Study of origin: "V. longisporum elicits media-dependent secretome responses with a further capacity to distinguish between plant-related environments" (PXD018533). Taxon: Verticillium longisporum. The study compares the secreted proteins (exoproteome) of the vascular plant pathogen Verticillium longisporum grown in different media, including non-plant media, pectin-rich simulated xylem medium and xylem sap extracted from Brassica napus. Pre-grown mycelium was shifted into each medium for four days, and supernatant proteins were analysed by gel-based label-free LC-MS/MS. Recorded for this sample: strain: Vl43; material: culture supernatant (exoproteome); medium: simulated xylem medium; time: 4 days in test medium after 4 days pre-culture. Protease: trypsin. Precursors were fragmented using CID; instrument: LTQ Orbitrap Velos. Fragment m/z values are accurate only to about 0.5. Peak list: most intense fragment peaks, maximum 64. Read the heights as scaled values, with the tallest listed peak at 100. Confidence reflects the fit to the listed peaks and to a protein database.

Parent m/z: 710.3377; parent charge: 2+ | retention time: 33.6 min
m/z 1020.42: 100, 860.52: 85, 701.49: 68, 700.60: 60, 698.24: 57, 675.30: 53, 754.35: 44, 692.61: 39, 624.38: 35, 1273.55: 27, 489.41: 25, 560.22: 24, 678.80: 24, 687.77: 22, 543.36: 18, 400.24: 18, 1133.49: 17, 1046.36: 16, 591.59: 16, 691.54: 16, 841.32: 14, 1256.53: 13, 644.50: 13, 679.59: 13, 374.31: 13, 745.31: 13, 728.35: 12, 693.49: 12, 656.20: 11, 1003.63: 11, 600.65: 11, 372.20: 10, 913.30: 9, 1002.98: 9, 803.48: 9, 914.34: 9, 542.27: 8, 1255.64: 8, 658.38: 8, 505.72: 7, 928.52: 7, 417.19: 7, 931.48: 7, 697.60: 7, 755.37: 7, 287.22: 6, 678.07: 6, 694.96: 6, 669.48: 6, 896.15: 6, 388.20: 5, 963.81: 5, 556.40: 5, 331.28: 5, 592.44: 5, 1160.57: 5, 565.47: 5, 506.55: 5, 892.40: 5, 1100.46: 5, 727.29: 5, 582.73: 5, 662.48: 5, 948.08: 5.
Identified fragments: y3 +NIK (374.31), y4 +D (489.41), y5 +W (675.30), y6 +Q (803.48), y7 +G (860.52), y8 +C[+57.0215] (1020.42), y9 +L (1133.49), y10^2 +N (624.38), b3 +ATN (287.22), b4 +L (400.24), b5 +C[+57.0215] (560.22), b7 +GQ (745.31), b8 +W (931.48), b9 +D (1046.36), b10 +N (1160.57), b11 +I (1273.55), y5-17 (658.38), b5-18 (542.27), b7-18 (727.29), b7-17 (728.35), b8-18 (913.30), b11-17 (1256.53), a4 (372.20), precursor-18^2 (701.49)
Putative IDs:
1. ATNLC[+57.0215]GQWDNIK, 99%
Elemental formula: C60H94N18O20S; Monoisotopic mass: 1418.6612 Da; Intensity explained: 53%; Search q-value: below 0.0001